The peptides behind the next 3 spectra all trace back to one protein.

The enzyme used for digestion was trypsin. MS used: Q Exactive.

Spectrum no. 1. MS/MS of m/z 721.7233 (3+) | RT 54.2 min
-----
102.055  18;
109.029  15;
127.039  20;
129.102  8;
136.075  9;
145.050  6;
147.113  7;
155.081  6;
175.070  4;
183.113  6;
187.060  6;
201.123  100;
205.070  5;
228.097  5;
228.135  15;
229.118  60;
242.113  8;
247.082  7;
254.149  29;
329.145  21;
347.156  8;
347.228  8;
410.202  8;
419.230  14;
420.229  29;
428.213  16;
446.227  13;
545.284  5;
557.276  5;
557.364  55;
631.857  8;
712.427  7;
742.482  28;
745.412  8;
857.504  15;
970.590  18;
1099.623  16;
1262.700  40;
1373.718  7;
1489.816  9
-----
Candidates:
  VESSATVVQYELDGKPISLK - almost certain
Fragment matches:
147.113 → y1
347.228 → y3
557.364 → y5
742.482 → y7
857.504 → y8
970.590 → y9
1099.623 → y10
1262.700 → y11
631.857 → y11++
1489.816 → y13
745.412 → y13++
229.118 → b2
129.102 → y1-H2O
1373.718 → y12-NH3
201.123 → a2
175.070 → internal SS
228.135 → internal VQ
347.156 → internal SSAT
102.055 → imm E
136.075 → imm Y

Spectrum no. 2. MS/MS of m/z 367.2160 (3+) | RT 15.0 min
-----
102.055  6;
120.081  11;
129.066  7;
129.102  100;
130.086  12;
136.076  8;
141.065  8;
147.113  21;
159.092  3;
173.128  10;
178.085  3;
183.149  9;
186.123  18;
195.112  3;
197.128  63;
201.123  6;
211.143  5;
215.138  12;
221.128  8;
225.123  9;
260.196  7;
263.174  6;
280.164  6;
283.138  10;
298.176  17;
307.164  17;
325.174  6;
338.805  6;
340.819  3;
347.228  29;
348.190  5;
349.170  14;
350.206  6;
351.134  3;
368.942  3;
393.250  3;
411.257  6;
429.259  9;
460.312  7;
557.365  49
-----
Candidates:
  ELDGKPISLK - almost certain
Fragment matches:
147.113 → y1
260.196 → y2
347.228 → y3
460.312 → y4
557.365 → y5
429.259 → y8++
129.102 → y1-H2O
130.086 → y1-NH3
225.123 → b2-H2O
102.055 → a1
215.138 → a2
280.164 → internal PIS-H2O
298.176 → internal PIS
411.257 → internal PISL

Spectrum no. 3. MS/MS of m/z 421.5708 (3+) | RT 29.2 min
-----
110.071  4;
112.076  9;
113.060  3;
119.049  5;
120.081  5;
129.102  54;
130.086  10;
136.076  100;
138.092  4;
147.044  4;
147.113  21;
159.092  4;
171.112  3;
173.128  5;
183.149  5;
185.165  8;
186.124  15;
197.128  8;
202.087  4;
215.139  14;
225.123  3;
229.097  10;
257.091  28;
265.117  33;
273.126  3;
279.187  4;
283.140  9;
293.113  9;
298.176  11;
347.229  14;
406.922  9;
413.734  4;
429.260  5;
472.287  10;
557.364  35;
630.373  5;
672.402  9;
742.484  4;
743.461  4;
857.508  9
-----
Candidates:
  YELDGKPISLK - almost certain
Fragment matches:
147.113 → y1
347.229 → y3
557.364 → y5
279.187 → y5++
742.484 → y7
857.508 → y8
429.260 → y8++
293.113 → b2
129.102 → y1-H2O
130.086 → y1-NH3
265.117 → a2
186.124 → internal GK
298.176 → internal PIS
136.076 → imm Y

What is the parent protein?
Secreted beta-glucosidase sun1 (sun1, Q4WGL5, Aspergillus fumigatus).

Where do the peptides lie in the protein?
VESSATVVQYELDGKPISLK (36-55), YELDGKPISLK (45-55), ELDGKPISLK (46-55).

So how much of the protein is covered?
Together they cover 20 out of 414 residues (5%).